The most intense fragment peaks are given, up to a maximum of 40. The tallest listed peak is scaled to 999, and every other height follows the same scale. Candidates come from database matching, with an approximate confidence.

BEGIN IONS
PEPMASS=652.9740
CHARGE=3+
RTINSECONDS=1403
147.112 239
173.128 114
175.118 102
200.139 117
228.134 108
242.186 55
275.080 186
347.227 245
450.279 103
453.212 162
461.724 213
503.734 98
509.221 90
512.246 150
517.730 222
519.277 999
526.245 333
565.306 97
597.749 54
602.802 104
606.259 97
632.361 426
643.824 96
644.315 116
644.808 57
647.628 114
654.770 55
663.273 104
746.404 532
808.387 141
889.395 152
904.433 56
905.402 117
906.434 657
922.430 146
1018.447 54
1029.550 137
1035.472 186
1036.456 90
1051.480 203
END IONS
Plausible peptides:
#1 LKAHDENNEC(cam)NIGDTVK - secure, 99%
Modifications: carbamidomethylation on C10
Formula: C79H129N25O31S
Monoisotopic mass: 1955.9007 Da
Precursor mass error: -0.3 ppm
Cleavages seen: 11 of 16
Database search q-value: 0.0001
Measured neutral mass: 1955.900 Da
Ion assignments: 147.112: y1, 200.139: internal KA, 228.134: internal NI, 242.186: b2, 275.080: internal C(cam)N, 347.227: y3, 450.279: b4, 453.212: b8-NH3^2, 461.724: b8^2, 517.730: b9-NH3^2, 519.277: y5, 526.245: b9^2, 565.306: b5, 597.749: b10-NH3^2, 606.259: b10^2, 632.361: y6, 654.770: b11-NH3^2, 663.273: b11^2, 746.404: y7, 808.387: b7, 889.395: y8-NH3, 904.433: b8-H2O, 905.402: b8-NH3, 906.434: y8, 922.430: b8, 1018.447: y9-NH3, 1035.472: y9, 1051.480: b9

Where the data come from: Digestion of the proteins employed trypsin.